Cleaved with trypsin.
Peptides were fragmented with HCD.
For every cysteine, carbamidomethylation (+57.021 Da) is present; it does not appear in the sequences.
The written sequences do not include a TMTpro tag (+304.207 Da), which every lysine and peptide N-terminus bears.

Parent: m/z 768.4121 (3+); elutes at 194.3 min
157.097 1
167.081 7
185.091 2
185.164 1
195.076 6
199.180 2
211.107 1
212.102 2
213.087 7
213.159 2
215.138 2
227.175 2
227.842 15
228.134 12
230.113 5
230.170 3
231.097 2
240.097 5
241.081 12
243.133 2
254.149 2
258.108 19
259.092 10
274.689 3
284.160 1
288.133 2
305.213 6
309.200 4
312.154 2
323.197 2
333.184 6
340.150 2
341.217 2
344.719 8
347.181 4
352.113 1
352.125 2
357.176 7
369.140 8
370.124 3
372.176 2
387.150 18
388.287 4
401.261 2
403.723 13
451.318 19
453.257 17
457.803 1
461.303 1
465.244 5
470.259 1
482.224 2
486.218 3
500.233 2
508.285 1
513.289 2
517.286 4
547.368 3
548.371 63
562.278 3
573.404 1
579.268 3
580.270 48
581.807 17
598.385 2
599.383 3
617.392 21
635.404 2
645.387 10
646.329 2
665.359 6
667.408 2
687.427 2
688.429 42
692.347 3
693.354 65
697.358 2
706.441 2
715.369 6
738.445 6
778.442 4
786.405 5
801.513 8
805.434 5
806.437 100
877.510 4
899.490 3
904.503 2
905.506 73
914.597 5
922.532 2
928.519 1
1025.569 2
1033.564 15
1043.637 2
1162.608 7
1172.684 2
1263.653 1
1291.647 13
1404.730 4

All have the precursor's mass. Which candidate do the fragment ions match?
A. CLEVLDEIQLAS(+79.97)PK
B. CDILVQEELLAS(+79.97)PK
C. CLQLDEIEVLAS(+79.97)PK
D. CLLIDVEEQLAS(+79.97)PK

B, i.e. CDILVQEELLAS(+79.97)PK. Count of matched b and y ions: 9 for A, 15 for B, 8 for C and 8 for D.

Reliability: firm, 99%
Interpreted peaks:
* 185.164 = int LV-CO
* 199.180 = int IL-CO
* 213.159 = int LV
* 215.138 = int EL-CO
* 227.175 = int IL
* 228.134 = int VQ
* 230.113 = int QE-CO
* 231.097 = int EE-CO
* 240.097 = int QE-H2O
* 241.081 = int EE-H2O
* 243.133 = int EL
* 258.108 = int QE
* 259.092 = int EE
* 274.689 = y2++
* 305.213 = tag ion
* 309.200 = y3-H3PO4++
* 341.217 = int LVQ
* 344.719 = y4-H3PO4++
* 352.125 = int LAS(+79.97)
* 357.176 = int VQE
* 369.140 = int QEE-H2O
* 372.176 = int EEL
* 387.150 = int QEE
* 401.261 = y5-H3PO4++
* 451.318 = y1
* 457.803 = y6-H3PO4++
* 465.244 = b1
* 470.259 = int LVQE
* 486.218 = int VQEE
* 500.233 = int QEEL
* 548.371 = y2
* 580.270 = b2
* 617.392 = y3-H3PO4
* 665.359 = a3
* 688.429 = y4-H3PO4
* 693.354 = b3
* 697.358 = y3-H2O
* 715.369 = y3
* 778.442 = a4
* 786.405 = y4
* 801.513 = y5-H3PO4
* 806.437 = b4
* 877.510 = a5
* 899.490 = y5
* 905.506 = b5
* 914.597 = y6-H3PO4
* 1033.564 = b6
* 1043.637 = y7-H3PO4
* 1162.608 = b7
* 1172.684 = y8-H3PO4
* 1263.653 = a8
* 1291.647 = b8
* 1404.730 = b9